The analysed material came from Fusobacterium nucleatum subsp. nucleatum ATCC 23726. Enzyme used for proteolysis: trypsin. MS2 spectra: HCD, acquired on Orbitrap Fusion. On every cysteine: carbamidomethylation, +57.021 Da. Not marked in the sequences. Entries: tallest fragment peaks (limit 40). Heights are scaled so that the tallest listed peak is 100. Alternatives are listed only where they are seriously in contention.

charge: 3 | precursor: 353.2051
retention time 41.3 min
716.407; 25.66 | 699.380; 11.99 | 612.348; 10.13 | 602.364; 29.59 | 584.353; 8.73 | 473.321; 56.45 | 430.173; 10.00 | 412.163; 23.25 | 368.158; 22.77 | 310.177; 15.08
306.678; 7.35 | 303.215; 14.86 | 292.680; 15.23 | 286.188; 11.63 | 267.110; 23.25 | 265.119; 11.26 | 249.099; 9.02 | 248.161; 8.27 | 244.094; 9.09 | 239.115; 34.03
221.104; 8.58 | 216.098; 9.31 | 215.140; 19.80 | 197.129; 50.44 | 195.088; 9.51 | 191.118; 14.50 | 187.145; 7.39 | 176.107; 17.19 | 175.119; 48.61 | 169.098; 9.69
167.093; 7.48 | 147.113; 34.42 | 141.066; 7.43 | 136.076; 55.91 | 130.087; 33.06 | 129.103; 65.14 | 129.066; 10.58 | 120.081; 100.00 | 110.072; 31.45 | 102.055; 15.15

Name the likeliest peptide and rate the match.
ELVNEGLKR
ID confidence: near certain

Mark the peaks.
102.055	a1
175.119	y1
215.140	a2
286.188	y2-NH3
292.680	y5-H2O²⁺
303.215	y2
473.321	y4
584.353	y5-H2O
602.364	y5
699.380	y6-NH3
716.407	y6

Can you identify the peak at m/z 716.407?
m/z 716.407 corresponds to y6, i.e. the last 6 residues (NEGLKR), charge 1+.